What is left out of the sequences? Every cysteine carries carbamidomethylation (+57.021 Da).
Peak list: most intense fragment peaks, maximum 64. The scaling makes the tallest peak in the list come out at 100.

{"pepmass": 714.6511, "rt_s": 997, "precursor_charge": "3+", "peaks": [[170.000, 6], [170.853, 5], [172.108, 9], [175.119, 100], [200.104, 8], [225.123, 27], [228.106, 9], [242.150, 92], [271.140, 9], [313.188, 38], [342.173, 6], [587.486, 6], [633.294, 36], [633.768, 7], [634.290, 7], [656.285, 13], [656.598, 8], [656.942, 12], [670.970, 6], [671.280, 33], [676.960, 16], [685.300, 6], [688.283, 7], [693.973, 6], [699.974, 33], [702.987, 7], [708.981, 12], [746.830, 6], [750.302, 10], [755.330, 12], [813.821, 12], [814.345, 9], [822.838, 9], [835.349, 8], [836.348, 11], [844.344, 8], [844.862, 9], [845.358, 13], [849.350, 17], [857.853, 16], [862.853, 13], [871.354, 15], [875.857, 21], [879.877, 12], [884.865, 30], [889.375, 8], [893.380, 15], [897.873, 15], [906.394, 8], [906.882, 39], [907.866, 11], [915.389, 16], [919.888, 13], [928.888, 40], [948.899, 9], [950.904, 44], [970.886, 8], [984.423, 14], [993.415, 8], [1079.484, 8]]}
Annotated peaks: QA-CO internal 172.108; y1 175.119; QA internal 200.104; b2-NH3 225.123; b2 242.150; QAA internal 271.140; b3 313.188; y6 633.294; y21+++ 676.960; precursor-NH3+++ 708.981; y15++ 750.302; y17-H2O++ 835.349; y17++ 844.344; y18-NH3++ 871.354; y18++ 879.877; y19-H2O++ 906.394; y19-NH3++ 906.882; y19++ 915.389; y20++ 950.904
Call: IQAAASTPTNATAASDANTGDR with a calcium ion in place of two protons (+37.947 Da) (unlocalised)
Conf.: tentative, 40%
Observed mass: 2140.931 Da

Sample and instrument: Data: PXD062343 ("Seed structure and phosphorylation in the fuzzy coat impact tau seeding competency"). The origin of the sample is Homo sapiens. In vitro kinase reaction (2.5 h, 30 °C); SDS-PAGE band excised, reduced, alkylated, in-gel trypsin digest; nano C18 LC (30 min gradient) on Orbitrap Exploris 480, DDA with HCD; phosphosite search with Proteome Discoverer. The sample: treatment: GSK3 beta + SAPK4 (MAPK13) + CK1 delta kinases. Proteins were cut into peptides with trypsin. Instrument: Orbitrap Exploris 480 (fragmentation by HCD).